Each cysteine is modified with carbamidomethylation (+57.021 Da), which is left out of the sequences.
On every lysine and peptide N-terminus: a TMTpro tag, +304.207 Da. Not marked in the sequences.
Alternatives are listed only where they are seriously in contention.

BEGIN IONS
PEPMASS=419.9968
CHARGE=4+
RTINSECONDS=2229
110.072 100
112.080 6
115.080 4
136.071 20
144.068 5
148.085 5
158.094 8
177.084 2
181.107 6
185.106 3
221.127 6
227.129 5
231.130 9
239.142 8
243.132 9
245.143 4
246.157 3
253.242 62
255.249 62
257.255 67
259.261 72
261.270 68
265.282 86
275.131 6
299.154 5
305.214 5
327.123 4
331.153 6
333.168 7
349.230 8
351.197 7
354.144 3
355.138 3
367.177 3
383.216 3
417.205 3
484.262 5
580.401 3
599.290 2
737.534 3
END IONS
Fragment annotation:
mz,ion
246.157,y2
383.216,y3
484.262,y4
599.290,y5
158.094,y1-NH3
110.072,H immonium
305.214,cleaved tag
Peptide candidates:
1. KNNIDTHAR (confidence 98%)
Calculated mass: 1675.9615 Da
Cleavages seen: 4 of 8
Taxon: Cricetulus griseus
Measured neutral mass: 1675.958 Da
Order not fixed by the main ion series: K1-I4, A8-R9

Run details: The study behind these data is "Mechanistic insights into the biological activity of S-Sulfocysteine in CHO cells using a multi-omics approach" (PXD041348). Source organism: Cricetulus griseus. Recorded for this sample: run type: fraction series; strain: CHO-K1 GS; material: cells; extract: tryptic peptides, high pH reversed-phase fraction; fraction: fraction 3. Protein digestion was performed with trypsin. The data come from timsTOF Pro.